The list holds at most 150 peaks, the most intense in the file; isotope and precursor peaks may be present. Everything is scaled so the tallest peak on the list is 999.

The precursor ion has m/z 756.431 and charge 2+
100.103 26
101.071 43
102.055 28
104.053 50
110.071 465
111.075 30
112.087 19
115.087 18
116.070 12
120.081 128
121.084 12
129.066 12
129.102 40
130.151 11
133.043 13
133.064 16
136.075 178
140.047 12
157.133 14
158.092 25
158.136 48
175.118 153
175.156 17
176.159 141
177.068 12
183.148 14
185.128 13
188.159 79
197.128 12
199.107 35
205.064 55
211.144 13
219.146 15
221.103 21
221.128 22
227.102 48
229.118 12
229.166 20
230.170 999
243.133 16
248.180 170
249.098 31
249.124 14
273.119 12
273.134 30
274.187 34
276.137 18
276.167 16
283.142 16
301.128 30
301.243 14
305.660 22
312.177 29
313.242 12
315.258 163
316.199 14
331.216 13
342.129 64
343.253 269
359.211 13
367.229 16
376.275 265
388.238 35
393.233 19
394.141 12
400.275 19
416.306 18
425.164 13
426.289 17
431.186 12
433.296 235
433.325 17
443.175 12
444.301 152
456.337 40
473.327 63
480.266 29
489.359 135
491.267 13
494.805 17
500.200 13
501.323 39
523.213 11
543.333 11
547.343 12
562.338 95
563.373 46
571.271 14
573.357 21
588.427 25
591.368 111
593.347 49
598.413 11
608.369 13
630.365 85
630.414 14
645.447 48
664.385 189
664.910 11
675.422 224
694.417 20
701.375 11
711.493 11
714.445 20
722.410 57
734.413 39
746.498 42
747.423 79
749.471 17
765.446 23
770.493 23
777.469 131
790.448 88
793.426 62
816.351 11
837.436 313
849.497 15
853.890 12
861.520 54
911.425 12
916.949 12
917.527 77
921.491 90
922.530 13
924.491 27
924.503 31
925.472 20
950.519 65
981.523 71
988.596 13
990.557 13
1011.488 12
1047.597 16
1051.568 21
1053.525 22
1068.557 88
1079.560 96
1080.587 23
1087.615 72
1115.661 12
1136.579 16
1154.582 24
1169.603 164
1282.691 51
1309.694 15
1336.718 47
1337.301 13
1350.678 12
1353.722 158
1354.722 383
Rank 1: (+229.16)-LTFMDLEGK(+229.16)
How sure: 0.99
Chemical formula: C63[13C]8H116N12[15N]2O19S; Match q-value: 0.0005; Measured neutral mass: 1510.847 Da; Order taken from the database: none
Explained peaks: 102.055 -> Imm-E; 104.053 -> Imm-M; 120.081 -> Imm-F; 121.084 -> Imm-F 13C; 230.170 -> cleaved tag; 315.258 -> a(1); 343.253 -> b(1); 376.275 -> y(1); 394.141 -> int FMD; 416.306 -> a(2); 426.289 -> b(2)-H2O; 433.296 -> y(2); 444.301 -> b(2); 562.338 -> y(3); 563.373 -> a(3); 573.357 -> b(3)-H2O; 591.368 -> b(3); 675.422 -> y(4); 694.417 -> a(4); 722.410 -> b(4); 747.423 -> p-H2O++; 790.448 -> y(5); 837.436 -> b(5); 921.491 -> y(6); 922.530 -> a(6); 950.519 -> b(6); 1051.568 -> a(7); 1068.557 -> y(7); 1079.560 -> b(7); 1136.579 -> b(8); 1169.603 -> y(8)

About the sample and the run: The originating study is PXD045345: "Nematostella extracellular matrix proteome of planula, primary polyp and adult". Sample source (organism): Nematostella vectensis. The sample: material: decellularized mesoglea (extracellular matrix). Digest: trypsin. Tandem mass spectra were obtained on Q Exactive.